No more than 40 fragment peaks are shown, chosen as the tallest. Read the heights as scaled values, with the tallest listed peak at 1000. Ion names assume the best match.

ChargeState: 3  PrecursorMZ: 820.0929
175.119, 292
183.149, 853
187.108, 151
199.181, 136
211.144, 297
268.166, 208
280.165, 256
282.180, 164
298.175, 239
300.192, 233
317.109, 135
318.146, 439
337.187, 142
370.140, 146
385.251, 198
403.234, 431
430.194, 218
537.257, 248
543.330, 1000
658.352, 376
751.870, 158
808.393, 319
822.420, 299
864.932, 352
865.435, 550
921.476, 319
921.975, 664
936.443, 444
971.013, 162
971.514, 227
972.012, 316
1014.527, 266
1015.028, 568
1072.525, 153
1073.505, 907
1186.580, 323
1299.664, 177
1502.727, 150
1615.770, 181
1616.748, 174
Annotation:
* 175.119 = y_1
* 385.251 = y_3
* 543.330 = y_5
* 658.352 = y_6
* 936.443 = y_8
* 1073.505 = y_9
* 537.257 = y_9++
* 1186.580 = y_10
* 1299.664 = y_11
* 1615.770 = y_14
* 808.393 = y_14++
* 864.932 = y_15++
* 921.476 = y_16++
* 971.013 = y_17++
* 1014.527 = y_18++
* 318.146 = b_3
* 183.149 = int(PL-CO)
* 187.108 = int(SV)
* 211.144 = int(PL)
* 268.166 = int(GPL)
* 280.165 = int(PLS-H2O)
* 282.180 = int(LSV-H2O)
* 298.175 = int(PLS)
* 300.192 = int(LSV)
* 317.109 = int(NSD)
* 430.194 = int(LNSD)
* 865.435 = y_15++ M+1
* 921.975 = y_16++ M+1
* 971.514 = y_17++ M+1
* 972.012 = y_17++ M+2
* 1015.028 = y_18++ M+1
Top candidate: YGPLSVLLNSDLIHDYN[Deamidated]GTPIR (confidence 99%)
PTMs: deamidation on N17; Precursor mass error: +1.2 ppm; Intensity explained: 86%; Cleavages seen: 14 of 21; Observed mass: 2457.257 Da; Residues the ladder does not order: Y1-P3, N9-D11, D15-Y16, G18-T19, P20-I21

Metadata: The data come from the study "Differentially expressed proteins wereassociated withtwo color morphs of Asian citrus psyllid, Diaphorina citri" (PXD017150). This one is from Diaphorina citri. Cleaved with trypsin. Source instrument: Q Exactive.